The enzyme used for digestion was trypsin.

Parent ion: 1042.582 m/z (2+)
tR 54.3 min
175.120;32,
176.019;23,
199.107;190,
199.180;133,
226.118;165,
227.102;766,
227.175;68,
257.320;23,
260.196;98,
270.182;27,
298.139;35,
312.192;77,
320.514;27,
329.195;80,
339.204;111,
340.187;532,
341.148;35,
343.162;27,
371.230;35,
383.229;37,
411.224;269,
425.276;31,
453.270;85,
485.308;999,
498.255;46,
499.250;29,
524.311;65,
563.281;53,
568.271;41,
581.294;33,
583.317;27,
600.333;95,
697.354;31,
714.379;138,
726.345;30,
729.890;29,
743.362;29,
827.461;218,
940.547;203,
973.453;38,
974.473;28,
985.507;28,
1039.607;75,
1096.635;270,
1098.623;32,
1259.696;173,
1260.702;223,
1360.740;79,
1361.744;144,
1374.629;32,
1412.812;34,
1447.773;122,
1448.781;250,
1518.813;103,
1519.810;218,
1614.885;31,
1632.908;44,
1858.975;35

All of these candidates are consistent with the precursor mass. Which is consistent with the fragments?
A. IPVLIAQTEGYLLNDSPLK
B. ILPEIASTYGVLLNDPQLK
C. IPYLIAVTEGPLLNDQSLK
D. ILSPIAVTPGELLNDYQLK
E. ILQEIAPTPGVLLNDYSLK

Option: B; peptide: ILPEIASTYGVLLNDPQLK. b and y ions matched: 1 for A, 14 for B, 1 for C, 2 for D and 2 for E.

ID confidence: confident, 99%
Peak identities:
- int. PE-CO, 199.107
- a2+, 199.180
- int. PQ, 226.118
- int. PE, 227.102
- b2+, 227.175
- y2+, 260.196
- int. GVL, 270.182
- int. PQL, 339.204
- int. LPE, 340.187
- int. DPQ, 341.148
- int. LND, 343.162
- y3-NH3+, 371.230
- int. PEIA, 411.224
- a4+, 425.276
- b4+, 453.270
- y4+, 485.308
- int. PEIAS, 498.255
- y5+, 600.333
- y6-NH3+, 697.354
- y6+, 714.379
- y7+, 827.461
- y8+, 940.547
- y9+, 1039.607
- y10+, 1096.635
- y11+, 1259.696
- y11+ iso1, 1260.702
- y12+, 1360.740
- y13+, 1447.773
- y14+, 1518.813
- y15-NH3+, 1614.885